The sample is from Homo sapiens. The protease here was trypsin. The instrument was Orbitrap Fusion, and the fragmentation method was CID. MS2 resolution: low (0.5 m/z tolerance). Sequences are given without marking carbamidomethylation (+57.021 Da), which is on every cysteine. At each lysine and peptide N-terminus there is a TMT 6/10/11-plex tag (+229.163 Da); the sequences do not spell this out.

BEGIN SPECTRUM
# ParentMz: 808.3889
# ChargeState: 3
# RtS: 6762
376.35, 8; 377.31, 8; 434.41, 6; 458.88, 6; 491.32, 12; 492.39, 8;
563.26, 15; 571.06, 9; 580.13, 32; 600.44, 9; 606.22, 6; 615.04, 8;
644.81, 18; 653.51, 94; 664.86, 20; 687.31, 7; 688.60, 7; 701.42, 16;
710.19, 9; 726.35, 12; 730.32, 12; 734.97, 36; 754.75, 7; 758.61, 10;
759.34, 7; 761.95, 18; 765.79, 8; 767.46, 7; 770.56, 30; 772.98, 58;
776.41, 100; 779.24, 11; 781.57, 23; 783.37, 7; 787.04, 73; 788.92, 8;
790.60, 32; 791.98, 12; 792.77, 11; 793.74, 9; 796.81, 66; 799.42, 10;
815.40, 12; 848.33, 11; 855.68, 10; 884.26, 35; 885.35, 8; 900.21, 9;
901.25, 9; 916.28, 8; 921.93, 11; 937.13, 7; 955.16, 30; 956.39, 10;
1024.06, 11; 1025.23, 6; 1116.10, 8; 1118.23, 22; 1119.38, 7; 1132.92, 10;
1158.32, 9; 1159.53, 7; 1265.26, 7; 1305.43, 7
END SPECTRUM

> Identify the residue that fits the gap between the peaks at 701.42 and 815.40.
The distance between the peaks is 113.98, which fits the residue mass of asparagine (N), 114.04.

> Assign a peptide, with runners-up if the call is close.
FNPLNTNQFYASSM[Oxidation]EGTTR - very high, 99%

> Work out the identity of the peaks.
ion	m/z
b9++	653.51
b10++	734.97
y8	884.26
b11++	770.56
y9	955.16
y10	1118.23
b4	701.42
y5	563.26
b5	815.40
b2	491.32
y7-H2O	779.24
b13-H2O++	848.33
b14-H2O++	921.93
y18++ or b16++	1024.06
y6	710.19
b6	916.28
b18-H2O++	1116.10
y8 iso1	885.35
y10 iso1	1119.38
b9	1305.43
y13++	754.75
y4	434.41
b6++	458.88

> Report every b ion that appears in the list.
b2, b4, b5, b6, b9, b10 and b11.

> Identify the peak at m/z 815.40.
That peak, m/z 815.40, is b5: the first 5 residues (FNPLN), charge 1+.